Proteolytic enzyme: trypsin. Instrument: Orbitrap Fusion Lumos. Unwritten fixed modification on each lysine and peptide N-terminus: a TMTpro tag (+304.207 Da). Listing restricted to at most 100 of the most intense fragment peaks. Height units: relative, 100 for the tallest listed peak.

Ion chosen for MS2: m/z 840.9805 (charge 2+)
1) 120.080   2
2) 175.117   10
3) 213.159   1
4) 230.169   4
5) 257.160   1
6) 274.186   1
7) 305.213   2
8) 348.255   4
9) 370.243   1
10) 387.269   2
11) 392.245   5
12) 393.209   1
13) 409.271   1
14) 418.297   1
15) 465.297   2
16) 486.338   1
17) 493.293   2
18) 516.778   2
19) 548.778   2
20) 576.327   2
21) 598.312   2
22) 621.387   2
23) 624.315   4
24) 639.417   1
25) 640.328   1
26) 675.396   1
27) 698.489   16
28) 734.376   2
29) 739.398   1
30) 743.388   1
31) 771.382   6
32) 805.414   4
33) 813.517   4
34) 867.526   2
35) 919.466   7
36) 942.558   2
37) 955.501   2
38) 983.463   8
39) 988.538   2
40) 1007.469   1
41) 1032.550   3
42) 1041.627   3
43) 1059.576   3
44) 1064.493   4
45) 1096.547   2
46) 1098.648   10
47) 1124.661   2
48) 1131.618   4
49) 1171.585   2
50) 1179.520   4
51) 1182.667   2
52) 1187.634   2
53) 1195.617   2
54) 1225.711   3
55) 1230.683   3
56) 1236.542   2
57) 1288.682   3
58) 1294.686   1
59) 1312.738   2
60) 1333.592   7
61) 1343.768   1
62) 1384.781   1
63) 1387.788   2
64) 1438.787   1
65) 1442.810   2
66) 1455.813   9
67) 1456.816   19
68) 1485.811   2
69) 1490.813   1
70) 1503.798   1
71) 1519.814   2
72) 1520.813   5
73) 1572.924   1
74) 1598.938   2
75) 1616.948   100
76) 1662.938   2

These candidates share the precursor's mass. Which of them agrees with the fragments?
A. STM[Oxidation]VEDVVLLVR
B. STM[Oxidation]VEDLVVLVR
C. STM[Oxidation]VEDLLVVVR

B
A count of matched b and y ions gives 13 for A, 16 for B and 12 for C.

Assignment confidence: near certain, 99%
Ions assigned: {"698.489": "y6", "175.117": "y1", "983.463": "b6", "919.466": "b6-CH4SO", "392.245": "b1", "1131.618": "b8-CH4SO", "813.517": "y7", "1225.711": "y11-CH4SO", "1041.627": "y9", "1032.550": "b7-CH4SO", "1230.683": "b9-CH4SO", "305.213": "intact tag", "1124.661": "y10-CH4SO", "1096.547": "b7", "942.558": "y8", "1195.617": "b8", "576.327": "b3-CH4SO", "493.293": "b2", "387.269": "y3", "465.297": "a2", "274.186": "y2", "1294.686": "b9", "370.243": "y3-NH3", "675.396": "b4-CH4SO", "739.398": "b4", "1343.768": "b10-CH4SO", "486.338": "y4", "640.328": "b3", "257.160": "y2-NH3"}